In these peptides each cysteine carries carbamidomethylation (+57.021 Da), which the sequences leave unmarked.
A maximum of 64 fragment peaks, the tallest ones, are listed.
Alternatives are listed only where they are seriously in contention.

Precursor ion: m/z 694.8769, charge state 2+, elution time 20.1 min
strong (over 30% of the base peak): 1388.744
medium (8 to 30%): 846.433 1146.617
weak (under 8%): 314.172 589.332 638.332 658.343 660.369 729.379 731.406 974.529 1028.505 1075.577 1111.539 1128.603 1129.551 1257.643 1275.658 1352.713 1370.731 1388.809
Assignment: LEATKDAANNTLK
How sure: firm
Mods: none
Molecular formula: C58H101N17O22
Monoisotopic mass: 1387.7307 Da
Matched intensity: 94%
Backbone bonds with an ion: 10 of 12
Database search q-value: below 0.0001
From protein: Streptolysin O (D1632_04100, A0A3M7LEK3)
Protein positions: 516-528
Fragment assignments:
m/z 1388.744: prec
m/z 1146.617: y11
m/z 846.433: y8
m/z 974.529: y9
m/z 1075.577: y10
m/z 1275.658: y12
m/z 638.332: y12^2
m/z 731.406: y7
m/z 1111.539: b11-H2O
m/z 1129.551: b11
m/z 660.369: y6
m/z 1257.643: y12-H2O
m/z 658.343: b6
m/z 314.172: b3
m/z 589.332: y5
m/z 1128.603: y11-H2O
m/z 729.379: b7
m/z 1028.505: b10

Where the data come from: The analysed material came from Chryseobacterium nematophagum. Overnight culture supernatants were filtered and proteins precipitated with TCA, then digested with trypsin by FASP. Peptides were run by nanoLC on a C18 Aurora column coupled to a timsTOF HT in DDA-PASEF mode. Experimental condition: material: culture supernatant (secreted proteins); genotype: wild type; time: overnight culture; extract: TCA precipitation. Proteins were cut into peptides with trypsin. Instrument = timsTOF HT.